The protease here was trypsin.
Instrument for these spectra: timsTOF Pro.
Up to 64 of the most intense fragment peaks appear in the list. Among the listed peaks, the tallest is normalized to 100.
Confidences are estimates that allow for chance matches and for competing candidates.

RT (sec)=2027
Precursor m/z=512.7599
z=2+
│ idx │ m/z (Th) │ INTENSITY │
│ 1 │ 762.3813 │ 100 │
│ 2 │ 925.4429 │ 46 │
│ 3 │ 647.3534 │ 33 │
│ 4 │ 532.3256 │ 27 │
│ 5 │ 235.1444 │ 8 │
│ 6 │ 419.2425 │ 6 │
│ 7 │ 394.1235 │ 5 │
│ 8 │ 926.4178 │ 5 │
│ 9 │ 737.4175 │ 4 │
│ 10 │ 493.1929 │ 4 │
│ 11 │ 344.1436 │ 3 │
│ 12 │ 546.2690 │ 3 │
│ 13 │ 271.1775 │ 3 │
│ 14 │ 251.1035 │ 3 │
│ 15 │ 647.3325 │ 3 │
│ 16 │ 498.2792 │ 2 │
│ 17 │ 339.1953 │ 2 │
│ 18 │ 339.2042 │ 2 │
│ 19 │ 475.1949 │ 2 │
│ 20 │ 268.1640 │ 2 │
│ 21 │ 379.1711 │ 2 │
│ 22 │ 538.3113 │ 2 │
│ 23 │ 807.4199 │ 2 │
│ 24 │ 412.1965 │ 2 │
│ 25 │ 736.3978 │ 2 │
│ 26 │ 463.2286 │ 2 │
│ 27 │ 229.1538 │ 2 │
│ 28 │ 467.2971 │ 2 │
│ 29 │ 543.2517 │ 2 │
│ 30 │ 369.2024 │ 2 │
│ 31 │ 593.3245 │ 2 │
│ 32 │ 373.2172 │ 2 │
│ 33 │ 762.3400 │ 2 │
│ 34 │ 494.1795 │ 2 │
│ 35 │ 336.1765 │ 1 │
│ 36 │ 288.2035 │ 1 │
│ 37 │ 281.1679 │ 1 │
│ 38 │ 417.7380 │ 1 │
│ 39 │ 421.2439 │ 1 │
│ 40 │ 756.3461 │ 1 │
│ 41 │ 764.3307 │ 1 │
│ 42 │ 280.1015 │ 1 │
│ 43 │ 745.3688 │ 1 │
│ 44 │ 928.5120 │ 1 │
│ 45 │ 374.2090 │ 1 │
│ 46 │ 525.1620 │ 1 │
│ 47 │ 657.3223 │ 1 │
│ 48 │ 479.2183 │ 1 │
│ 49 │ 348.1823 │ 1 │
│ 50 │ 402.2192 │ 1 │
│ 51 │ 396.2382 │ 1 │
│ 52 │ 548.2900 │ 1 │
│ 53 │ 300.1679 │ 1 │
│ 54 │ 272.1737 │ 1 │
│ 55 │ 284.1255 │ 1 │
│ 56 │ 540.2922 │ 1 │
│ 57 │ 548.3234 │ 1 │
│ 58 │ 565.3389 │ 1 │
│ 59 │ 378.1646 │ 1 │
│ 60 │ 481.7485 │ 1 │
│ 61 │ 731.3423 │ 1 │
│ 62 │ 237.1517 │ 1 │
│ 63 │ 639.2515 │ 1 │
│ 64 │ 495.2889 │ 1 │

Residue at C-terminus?
The residue is arginine (R).

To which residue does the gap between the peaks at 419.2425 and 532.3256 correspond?
The gap is 113.0831, which matches leucine or isoleucine (L/I), residue mass 113.0841.

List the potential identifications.
VYDDLMLR - almost certain, 99%

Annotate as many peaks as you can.
235.1444 -> a2, 271.1775 -> y2-NH3, 288.2035 -> y2, 344.1436 -> int. DDL, 378.1646 -> b3, 394.1235 -> int. YDD, 402.2192 -> y3-NH3, 419.2425 -> y3, 463.2286 -> y7^2, 493.1929 -> b4, 532.3256 -> y4, 647.3534 -> y5, 762.3813 -> y6, 925.4429 -> y7

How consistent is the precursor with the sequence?
Calculation gives m/z 512.7602, hence an error of -0.7 ppm.

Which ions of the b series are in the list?
b3 and b4.